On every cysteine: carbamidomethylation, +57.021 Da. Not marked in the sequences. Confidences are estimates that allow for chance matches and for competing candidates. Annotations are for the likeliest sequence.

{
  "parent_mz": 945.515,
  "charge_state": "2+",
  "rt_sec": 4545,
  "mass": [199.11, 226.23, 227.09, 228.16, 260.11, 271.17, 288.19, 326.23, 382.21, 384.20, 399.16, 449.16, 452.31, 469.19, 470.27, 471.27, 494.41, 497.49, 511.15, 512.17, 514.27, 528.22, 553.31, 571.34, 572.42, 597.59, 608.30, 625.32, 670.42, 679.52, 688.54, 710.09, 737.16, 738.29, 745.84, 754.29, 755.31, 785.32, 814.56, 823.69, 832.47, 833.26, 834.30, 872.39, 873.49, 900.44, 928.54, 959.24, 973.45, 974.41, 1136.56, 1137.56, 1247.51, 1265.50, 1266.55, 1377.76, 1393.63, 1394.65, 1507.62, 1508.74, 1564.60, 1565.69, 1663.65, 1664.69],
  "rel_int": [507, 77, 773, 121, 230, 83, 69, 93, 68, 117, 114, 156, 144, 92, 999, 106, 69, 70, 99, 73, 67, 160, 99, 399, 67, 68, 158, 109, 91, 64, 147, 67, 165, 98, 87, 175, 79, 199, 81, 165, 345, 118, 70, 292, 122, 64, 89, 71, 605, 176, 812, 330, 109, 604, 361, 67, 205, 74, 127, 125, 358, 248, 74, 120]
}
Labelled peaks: y2 = 260.11 | y4 = 470.27 | y5 = 571.34 | y6 = 670.42 | y7 = 785.32 | y8 = 872.39 | y9 = 973.45 | y10 = 1136.56 | y11 = 1265.50 | y12 = 1393.63 | y13 = 1507.62 | y14 = 1564.60 | y15 = 1663.65 | y15 2+ = 832.47 | b2 = 227.09 | b3 = 326.23 | b6 = 625.32 | b7 = 754.29 | y4-H2O = 452.31 | y5-H2O = 553.31 | y11-H2O = 1247.51 | b6-NH3 = 608.30 | b7-NH3 = 737.16 | b8-NH3 = 900.44 | a2 = 199.11 | a5 = 469.19 | y4 13C = 471.27 | y5 13C = 572.42 | b7-NH3 13C = 738.29 | b7 13C = 755.31 | y8 13C = 873.49 | y9 13C = 974.41 | y10 13C = 1137.56 | y11 13C = 1266.55 | y12 13C = 1394.65 | y13 13C = 1508.74 | y14 13C = 1565.69
Interpretation: IIVGNQEYTSDVTPILK (near certain)
PTMs: none | Formula: C85H140N20O28 | Protein's organism: Filifactor alocis

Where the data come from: The sample material stems from Filifactor alocis. Experimental condition: material: cells; medium: fastidious anaerobe agar; time: 3 days; extract: tryptic digest (PreOmics iST). Proteins were subjected to digestion with trypsin. MS instrument: Orbitrap Fusion | fragmentation: HCD. Low-resolution MS/MS; allow 0.5 m/z on fragment masses.